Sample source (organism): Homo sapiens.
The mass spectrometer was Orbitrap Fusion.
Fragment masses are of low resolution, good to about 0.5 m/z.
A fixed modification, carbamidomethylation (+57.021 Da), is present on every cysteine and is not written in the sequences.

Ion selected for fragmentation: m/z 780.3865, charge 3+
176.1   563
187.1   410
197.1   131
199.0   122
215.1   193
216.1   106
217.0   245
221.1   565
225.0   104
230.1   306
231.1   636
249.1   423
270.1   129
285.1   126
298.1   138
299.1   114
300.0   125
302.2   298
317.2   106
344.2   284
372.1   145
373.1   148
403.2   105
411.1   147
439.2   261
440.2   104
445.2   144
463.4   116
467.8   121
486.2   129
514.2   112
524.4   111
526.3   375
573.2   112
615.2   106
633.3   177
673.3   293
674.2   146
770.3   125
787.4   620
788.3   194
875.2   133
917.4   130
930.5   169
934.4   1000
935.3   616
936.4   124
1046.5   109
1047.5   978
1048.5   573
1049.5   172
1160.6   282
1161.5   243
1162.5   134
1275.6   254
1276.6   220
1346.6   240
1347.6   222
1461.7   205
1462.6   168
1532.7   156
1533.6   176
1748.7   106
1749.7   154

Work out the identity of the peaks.
y7 (934.4); y8 (1047.5); b2-H2O (231.1); y6 (787.4); y7 iso1 (935.3); y8 iso1 (1048.5); a2 (221.1); b2 (249.1); y4 (526.3); y2 (302.2); y5 (673.3); b3-H2O (344.2); y9 (1160.6); y3 (439.2); y10 (1275.6); y11 (1346.6); y11 iso1 (1347.6); y10 iso1 (1276.6); y12 (1461.7); y6 iso1 (788.3); y13 iso1 (1533.6); y12 iso1 (1462.6); y13 (1532.7); y5 iso1 (674.2); b4-H2O (445.2); y15 2+ (875.2); y7-NH3 (917.4); y2-NH3 (285.1); y6-NH3 (770.3); y7 2+ (467.8); b5-H2O (573.2); y15 (1748.7); y3 iso1 (440.2)

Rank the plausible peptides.
FTLTQSEADADILFNFSHFK(+8)
Confidence: 0.99
Competing matches: none close

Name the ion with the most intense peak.
The signal at m/z 934.4 is annotated y7: the last 7 residues (FNFSHFK), charge 1+.

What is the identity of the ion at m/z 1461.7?
m/z: 1461.7 | Ion: y12 | Description: the last 12 residues (DADILFNFSHFK), charge 1+